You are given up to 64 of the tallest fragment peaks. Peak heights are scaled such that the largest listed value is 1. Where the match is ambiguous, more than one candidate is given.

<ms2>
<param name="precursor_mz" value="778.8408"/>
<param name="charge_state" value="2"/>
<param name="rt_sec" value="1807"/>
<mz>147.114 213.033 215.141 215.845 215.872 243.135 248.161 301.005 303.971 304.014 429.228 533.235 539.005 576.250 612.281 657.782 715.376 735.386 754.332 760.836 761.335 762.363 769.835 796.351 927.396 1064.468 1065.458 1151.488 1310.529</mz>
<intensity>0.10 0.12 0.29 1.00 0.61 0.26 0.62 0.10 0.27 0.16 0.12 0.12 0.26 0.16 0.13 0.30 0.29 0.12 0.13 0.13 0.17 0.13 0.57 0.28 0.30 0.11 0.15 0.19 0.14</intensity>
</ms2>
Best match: EIYSHMTC[+57.0215]ATDTK [99%]
Formula: C64H101N17O24S2
Intensity explained: 48%
Bonds covered: 7 of 12
Taxon: Danio rerio
Residues the ladder does not order: E1-I2, T7-D11
Annotated peaks:
147.114	y1
215.141	a2
243.135	b2
248.161	y2
576.250	y10^2
612.281	b5-H2O
657.782	y11^2
761.335	b6
769.835	precursor-H2O^2
796.351	y7
927.396	y8
1064.468	y9
1151.488	y10

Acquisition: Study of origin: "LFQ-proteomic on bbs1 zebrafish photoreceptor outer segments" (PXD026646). Species sampled: Danio rerio. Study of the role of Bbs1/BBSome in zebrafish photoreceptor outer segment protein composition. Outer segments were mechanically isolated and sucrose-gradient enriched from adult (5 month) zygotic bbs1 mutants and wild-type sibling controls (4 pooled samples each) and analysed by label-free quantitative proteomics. Experimental condition: material: photoreceptor outer segments (retina); genotype: bbs1 knockout; time: adult, 5 months; extract: sucrose gradient enriched outer segments. Digestion was done with trypsin. Recorded with HCD fragmentation (instrument: Q Exactive HF).